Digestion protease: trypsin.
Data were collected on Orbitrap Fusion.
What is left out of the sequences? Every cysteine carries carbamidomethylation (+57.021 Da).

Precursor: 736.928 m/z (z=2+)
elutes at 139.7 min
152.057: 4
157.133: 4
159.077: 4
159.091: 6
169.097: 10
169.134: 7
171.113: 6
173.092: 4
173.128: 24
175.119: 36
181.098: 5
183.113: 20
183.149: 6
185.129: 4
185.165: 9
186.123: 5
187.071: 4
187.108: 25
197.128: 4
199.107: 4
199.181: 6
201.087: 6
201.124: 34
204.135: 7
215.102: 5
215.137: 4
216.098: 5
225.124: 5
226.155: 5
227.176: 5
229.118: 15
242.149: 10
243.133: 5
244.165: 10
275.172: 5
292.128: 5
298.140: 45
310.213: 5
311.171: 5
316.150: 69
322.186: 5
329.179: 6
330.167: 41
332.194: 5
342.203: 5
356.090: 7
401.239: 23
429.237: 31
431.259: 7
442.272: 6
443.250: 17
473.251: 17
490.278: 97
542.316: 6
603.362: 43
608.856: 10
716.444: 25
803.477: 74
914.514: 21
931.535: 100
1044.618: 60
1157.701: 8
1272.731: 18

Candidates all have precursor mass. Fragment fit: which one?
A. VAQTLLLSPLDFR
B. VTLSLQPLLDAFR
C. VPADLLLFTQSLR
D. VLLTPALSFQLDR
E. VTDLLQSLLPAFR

The peptide is VTDLLQSLLPAFR (E). Matches (b and y ions) = 3 for A, 5 for B, 2 for C, 1 for D and 14 for E.

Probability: 99%
Peaks accounted for: y(1)+ 175.12; y(2)+ 322.19; y(4)+ 490.28; y(5)+ 603.36; y(6)+ 716.44; y(7)+ 803.48; y(8)+ 931.54; y(9)+ 1044.62; y(10)+ 1157.70; y(11)+ 1272.73; b(2)+ 201.12; b(3)+ 316.15; b(4)+ 429.24; b(5)+ 542.32; y(4)-NH3+ 473.25; y(8)-NH3+ 914.51; b(2)-H2O+ 183.11; b(3)-H2O+ 298.14; a(2)+ 173.13; a(4)+ 401.24; int. PA 169.10; int. LL-CO 199.18; int. QS 216.10; int. LL 227.18; int. DL 229.12; int. LQ 242.15; int. LQS-H2O 311.17; int. LQS 329.18; int. TDL 330.17; int. DLL 342.20; int. TDLL 443.25